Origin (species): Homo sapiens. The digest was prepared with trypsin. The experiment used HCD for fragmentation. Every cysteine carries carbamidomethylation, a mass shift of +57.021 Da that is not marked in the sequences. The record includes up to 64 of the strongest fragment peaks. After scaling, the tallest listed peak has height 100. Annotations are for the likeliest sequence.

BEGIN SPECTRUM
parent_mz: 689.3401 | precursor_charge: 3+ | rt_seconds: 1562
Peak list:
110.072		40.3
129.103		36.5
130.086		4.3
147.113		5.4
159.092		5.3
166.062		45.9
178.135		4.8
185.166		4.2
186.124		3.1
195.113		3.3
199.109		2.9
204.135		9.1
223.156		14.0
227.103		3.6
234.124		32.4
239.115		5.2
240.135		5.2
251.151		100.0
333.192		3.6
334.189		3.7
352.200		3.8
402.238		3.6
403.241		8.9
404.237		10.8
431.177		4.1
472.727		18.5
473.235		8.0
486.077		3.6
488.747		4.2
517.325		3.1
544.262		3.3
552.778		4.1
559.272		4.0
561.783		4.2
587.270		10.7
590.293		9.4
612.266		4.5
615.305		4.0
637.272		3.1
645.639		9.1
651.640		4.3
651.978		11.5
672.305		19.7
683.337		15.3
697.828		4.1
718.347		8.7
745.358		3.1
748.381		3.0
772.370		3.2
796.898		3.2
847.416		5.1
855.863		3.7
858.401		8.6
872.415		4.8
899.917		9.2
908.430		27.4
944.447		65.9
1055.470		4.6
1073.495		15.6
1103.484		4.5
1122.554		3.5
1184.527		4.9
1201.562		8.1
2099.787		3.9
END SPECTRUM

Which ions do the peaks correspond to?
251.15 → b2
944.45 → y8
110.07 → H immonium
129.10 → y1-H2O
908.43 → y16++
472.73 → y8++
1073.50 → y9
683.34 → p-H2O+++
223.16 → a2
590.29 → y5
899.92 → y16-NH3++
718.35 → y6
858.40 → b16-H2O++
1201.56 → y10
147.11 → y1
159.09 → W immonium
239.12 → int(HT)
1184.53 → y10-NH3
1055.47 → y9-H2O
612.27 → int(PEQGEA)
130.09 → y1-NH3
651.64 → y17+++
488.75 → b9-NH3++
561.78 → b10++
552.78 → b10-H2O++
352.20 → b3
334.19 → b3-H2O
333.19 → y2
227.10 → int(EP)
1122.55 → b10
748.38 → b7-H2O
199.11 → int(EP-CO)

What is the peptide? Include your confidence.
IHTGDKNVQEPEQGEAWK
Match probability: 0.99